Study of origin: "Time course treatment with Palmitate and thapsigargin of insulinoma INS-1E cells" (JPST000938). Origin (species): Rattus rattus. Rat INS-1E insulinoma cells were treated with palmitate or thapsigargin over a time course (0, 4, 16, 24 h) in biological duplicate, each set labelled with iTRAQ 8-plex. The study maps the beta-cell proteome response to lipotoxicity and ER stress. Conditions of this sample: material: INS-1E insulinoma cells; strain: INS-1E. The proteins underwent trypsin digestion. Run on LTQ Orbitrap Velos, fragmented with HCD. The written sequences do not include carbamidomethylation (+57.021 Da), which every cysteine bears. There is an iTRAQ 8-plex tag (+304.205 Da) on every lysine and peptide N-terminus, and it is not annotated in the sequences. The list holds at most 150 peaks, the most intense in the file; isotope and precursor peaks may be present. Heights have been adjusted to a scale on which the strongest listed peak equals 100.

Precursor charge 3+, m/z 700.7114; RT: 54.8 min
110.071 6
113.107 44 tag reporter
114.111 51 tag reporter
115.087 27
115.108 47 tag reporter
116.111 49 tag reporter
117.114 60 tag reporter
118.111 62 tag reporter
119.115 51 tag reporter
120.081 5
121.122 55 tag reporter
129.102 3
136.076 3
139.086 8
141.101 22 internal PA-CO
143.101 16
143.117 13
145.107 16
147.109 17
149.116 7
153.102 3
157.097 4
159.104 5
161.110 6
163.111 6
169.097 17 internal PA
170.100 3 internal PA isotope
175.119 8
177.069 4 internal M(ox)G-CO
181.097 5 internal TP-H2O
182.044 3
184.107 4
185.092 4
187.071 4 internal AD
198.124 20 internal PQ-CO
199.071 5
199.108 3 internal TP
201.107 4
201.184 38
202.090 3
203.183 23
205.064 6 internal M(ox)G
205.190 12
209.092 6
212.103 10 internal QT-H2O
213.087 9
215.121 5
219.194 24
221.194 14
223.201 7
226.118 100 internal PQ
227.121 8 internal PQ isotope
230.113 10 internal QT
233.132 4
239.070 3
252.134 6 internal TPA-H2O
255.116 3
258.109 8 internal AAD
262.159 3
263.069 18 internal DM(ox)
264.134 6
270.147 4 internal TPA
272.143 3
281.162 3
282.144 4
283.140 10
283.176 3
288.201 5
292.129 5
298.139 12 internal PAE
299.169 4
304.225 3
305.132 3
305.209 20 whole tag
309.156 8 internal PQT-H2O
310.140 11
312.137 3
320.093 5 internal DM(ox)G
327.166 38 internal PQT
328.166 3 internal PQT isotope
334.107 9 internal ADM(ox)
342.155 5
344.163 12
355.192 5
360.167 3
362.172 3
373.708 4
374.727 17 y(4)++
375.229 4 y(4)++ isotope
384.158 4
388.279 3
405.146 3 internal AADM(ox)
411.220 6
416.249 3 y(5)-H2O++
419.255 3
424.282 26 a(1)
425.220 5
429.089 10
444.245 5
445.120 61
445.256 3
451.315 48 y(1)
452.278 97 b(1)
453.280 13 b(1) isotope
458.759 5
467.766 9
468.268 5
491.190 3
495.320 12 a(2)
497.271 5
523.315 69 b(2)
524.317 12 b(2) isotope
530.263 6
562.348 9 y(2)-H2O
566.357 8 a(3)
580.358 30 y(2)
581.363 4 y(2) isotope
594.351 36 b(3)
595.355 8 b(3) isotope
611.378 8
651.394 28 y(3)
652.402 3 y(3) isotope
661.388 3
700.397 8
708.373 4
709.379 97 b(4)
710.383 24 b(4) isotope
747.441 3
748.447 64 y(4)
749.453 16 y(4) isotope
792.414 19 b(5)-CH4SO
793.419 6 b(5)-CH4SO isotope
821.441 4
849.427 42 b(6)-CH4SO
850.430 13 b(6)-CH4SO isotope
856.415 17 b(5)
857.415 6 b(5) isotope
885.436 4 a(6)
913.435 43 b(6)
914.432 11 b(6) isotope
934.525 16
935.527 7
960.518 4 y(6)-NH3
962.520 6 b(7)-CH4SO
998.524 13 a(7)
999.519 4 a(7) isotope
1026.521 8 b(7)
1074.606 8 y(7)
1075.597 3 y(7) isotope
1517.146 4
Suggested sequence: FAADM(ox)GIPQTPAEK
Confidence in the match: very high
Formula: C79[13C]14H150N22[15N]2O28S
Calculated mass: 2099.1183 Da
Precursor mass error: -2.8 ppm
Explained intensity: 73%
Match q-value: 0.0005
Protein: Isoaspartyl peptidase/L-asparaginase (Asrgl1, Q8VI04)
Measured neutral mass: 2099.112 Da
Residues the ladder does not order: P8-T10